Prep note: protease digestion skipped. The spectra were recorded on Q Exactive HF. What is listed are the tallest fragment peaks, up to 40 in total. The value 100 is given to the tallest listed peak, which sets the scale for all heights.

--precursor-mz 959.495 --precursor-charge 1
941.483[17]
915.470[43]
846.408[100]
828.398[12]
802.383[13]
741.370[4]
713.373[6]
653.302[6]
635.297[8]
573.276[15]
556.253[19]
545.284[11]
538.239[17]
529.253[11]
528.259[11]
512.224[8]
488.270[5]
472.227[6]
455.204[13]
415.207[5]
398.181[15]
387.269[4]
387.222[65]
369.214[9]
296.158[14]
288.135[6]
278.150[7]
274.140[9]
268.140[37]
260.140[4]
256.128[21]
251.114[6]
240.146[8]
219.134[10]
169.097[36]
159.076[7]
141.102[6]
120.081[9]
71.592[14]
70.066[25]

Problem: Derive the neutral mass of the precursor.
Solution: 958.488 Da [(m/z − 1.00728) × 1].

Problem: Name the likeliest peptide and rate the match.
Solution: {"[Gln->pyro-Glu]-QRFGTPASL": "high, 99%"}

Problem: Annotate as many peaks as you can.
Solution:
- 70.066: Imm-P
- 120.081: Imm-F
- 141.102: PA-CO internal
- 159.076: GT internal
- 169.097: PA internal
- 219.134: y2
- 240.146: a2
- 256.128: GTP internal
- 268.140: b2
- 369.214: y4-H2O
- 387.222: y4
- 415.207: b3
- 455.204: b4-NH3
- 472.227: b4
- 488.270: y5
- 545.284: a5
- 556.253: b5-NH3
- 573.276: b5
- 653.302: b6-NH3
- 713.373: a7
- 741.370: b7
- 828.398: b8
- 941.483: precursor-H2O